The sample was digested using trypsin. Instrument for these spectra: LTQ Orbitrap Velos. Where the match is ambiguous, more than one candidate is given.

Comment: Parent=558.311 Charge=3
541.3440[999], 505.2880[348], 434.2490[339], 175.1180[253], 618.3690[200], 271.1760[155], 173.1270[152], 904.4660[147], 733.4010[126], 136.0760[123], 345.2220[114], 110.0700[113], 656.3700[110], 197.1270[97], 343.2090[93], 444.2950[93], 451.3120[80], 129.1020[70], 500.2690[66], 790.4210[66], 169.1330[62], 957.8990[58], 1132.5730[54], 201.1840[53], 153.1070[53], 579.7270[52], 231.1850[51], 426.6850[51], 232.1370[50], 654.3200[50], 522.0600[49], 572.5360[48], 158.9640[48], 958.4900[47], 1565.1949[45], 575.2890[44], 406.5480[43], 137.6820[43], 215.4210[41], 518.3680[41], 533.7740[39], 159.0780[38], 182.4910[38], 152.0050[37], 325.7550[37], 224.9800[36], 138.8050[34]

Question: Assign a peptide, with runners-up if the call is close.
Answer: [+304.2054]-EAIDGNLDPVIGR (confident, 99%)

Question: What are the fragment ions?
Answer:
int(PV-CO)	169.1330
y(1)	175.1180
int(PV)	197.1270
y(2)	232.1370
y(5)²⁺	271.1760
y(3)	345.2220
b(1)	434.2490
y(4)	444.2950
b(2)	505.2880
y(5)	541.3440
b(3)	618.3690
y(6)	656.3700
b(4)	733.4010
b(5)	790.4210
b(6)	904.4660
b(8)	1132.5730